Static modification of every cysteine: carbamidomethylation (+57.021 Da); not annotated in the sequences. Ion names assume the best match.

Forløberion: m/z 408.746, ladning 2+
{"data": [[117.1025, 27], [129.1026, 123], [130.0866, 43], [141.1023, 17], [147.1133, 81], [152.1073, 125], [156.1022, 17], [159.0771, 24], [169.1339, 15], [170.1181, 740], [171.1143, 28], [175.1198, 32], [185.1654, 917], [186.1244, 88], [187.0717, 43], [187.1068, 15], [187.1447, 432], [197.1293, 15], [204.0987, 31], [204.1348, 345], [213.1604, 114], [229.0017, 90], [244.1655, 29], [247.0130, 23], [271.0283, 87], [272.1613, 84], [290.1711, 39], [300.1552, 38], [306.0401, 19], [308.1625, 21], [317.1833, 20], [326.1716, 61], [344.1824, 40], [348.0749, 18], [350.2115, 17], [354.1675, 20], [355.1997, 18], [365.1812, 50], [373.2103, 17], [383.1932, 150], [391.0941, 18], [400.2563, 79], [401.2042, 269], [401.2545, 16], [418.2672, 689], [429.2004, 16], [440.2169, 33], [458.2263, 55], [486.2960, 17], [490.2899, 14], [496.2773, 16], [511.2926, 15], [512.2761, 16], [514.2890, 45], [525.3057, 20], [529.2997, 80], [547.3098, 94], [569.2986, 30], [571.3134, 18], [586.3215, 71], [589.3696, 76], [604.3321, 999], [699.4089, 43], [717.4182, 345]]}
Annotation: y1 at 147.1133; y2 at 204.1348; y3 at 418.2672; y4 at 547.3098; y5 at 604.3321; y6 at 717.4182; b2 at 213.1604; y1-H2O at 129.1026; y1-NH3 at 130.0866; y2-H2O at 186.1244; y2-NH3 at 187.1068; y3-H2O at 400.2563; y4-H2O at 529.2997; y5-H2O at 586.3215; y6-H2O at 699.4089; a2 at 185.1654; int. GE-CO at 159.0771; int. LG at 171.1143; int. GE at 187.0717; int. K[hydroxyisobutyryl]G-CO at 244.1655; int. K[hydroxyisobutyryl]G at 272.1613; int. LGE at 300.1552; int. EK[hydroxyisobutyryl]-H2O at 326.1716; int. EK[hydroxyisobutyryl] at 344.1824; int. GEK[hydroxyisobutyryl]-H2O at 383.1932; int. GEK[hydroxyisobutyryl] at 401.2042; int. GEK[hydroxyisobutyryl]G at 458.2263; int. LGEK[hydroxyisobutyryl] at 514.2890
Ranking:
1. VLGEK[hydroxyisobutyryl]GK (90%)
Molecular formula: C36H65N9O12
Bond coverage: 6 of 6
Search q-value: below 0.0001
From protein: Pyruvate kinase PKM (Pkm, P52480)
Protein positions: 257-263
Measured neutral mass: 815.477 Da
Residues the ladder does not order: none

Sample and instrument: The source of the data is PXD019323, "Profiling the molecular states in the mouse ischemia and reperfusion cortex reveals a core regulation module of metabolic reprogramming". The biological source of the sample is Mus musculus. Digestion of the proteins employed trypsin. Recorded with HCD fragmentation (instrument: Q Exactive Plus).